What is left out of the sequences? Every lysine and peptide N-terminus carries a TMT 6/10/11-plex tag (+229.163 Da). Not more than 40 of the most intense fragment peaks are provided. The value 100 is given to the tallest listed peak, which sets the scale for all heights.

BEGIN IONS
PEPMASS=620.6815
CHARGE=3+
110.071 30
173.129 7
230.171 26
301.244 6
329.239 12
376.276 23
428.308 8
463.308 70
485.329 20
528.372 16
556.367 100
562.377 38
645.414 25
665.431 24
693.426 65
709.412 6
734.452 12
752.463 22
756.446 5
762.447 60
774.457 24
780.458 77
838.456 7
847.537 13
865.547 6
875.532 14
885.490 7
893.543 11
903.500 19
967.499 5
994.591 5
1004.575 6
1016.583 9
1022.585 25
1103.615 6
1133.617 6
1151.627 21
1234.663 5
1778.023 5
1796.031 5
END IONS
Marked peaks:
110.071,imm(H)
230.171,whole tag
301.244,a1
329.239,b1
376.276,y1
428.308,b2
463.308,y2
485.329,b3
528.372,a4
556.367,b4
562.377,y3
645.414,y4-64
665.431,a5
693.426,b5
709.412,y4
752.463,a6
762.447,b6-18
774.457,y5-64
780.458,b6
838.456,y5
865.547,a7
875.532,b7-18
893.543,b7
903.500,y6-64
967.499,y6
994.591,a8
1004.575,b8-18
1016.583,y7-64
1022.585,b8
1103.615,y8-64
1133.617,b9-18
1151.627,b9
1234.663,b10-64
Interpretation: VVGAHSLEEM(ox)VSK (confidence 0.99)
Modified residues: oxidation on M10
Elemental formula: C75[13C]8H140N18[15N]2O25S
Monoisotopic mass: 1859.0228 Da
Mass error: -0.1 ppm
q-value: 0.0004
Protein: 6-phosphogluconate dehydrogenase, decarboxylating (PGD, A0A8C0NZ22)
Taxon: Canis lupus
Measured neutral mass: 1859.023 Da
Order not shown by the fragments: none

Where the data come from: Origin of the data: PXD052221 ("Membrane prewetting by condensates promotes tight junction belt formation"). Sample origin: Canis lupus familiaris. Sample conditions: strain: MDCK-II. Cleaved with trypsin. For these measurements the instrument was Orbitrap Fusion Lumos.